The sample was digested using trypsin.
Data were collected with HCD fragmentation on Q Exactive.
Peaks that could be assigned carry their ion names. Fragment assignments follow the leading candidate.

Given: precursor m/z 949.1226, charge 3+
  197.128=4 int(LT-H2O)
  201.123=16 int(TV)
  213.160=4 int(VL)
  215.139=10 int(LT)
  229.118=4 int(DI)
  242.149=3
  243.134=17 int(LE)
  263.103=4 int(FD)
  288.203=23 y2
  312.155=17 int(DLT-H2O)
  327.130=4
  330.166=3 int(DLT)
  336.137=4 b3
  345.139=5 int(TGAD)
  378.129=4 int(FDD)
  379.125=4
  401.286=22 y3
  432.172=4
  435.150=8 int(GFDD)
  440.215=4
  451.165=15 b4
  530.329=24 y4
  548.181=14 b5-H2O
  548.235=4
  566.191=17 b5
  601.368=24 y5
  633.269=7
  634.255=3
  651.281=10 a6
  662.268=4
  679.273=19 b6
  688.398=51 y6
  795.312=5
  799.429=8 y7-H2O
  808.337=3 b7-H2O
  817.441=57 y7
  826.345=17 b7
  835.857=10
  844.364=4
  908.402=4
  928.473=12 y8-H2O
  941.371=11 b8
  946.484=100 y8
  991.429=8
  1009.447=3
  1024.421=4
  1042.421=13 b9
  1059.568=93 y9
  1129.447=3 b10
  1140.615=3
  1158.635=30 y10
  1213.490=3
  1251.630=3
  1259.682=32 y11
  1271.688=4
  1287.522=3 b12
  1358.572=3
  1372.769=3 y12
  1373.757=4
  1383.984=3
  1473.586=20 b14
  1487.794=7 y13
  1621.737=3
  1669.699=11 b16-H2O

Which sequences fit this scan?
MGFDDIFDTSTGADLTVLEESAELLR (99%)